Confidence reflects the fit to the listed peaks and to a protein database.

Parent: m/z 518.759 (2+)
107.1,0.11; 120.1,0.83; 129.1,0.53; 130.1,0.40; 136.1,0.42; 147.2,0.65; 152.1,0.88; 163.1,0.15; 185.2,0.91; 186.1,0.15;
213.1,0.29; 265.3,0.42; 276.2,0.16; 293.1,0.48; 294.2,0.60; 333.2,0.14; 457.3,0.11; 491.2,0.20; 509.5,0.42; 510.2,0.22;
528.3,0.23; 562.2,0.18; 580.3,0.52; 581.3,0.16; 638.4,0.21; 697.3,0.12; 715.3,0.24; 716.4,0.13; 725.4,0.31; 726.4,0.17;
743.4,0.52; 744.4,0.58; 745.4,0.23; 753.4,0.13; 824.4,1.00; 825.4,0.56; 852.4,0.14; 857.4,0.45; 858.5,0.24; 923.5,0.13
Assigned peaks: y(1) (147.2) | y(2) (294.2) | y(3) (457.3) | y(4) (528.3) | y(6) (744.4) | y(7) (857.4) | b(2) (293.1) | b(5) (580.3) | b(6) (743.4) | y(1)-H2O (129.1) | y(2)-H2O (276.2) | b(4)-H2O (491.2) | b(5)-H2O (562.2) | b(6)-H2O (725.4) | a(1) (152.1) | a(2) (265.3) | p-H2O^2+ (509.5) | imm F (120.1) | imm Y (136.1) | b(5) M+1 (581.3) | y(6) M+1 (745.4) | y(7) M+1 (858.5)
Peptide call: (ac)-HLTDAYFK, 80%
Observed mass: 1035.503 Da

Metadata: Species in the dataset: Homo sapiens and Mus musculus. Recorded for this sample: extract: in-gel tryptic digest. Protease: trypsin. Instrument: Orbitrap Fusion Lumos (fragmentation by HCD). Fragment tolerance: 0.5 m/z.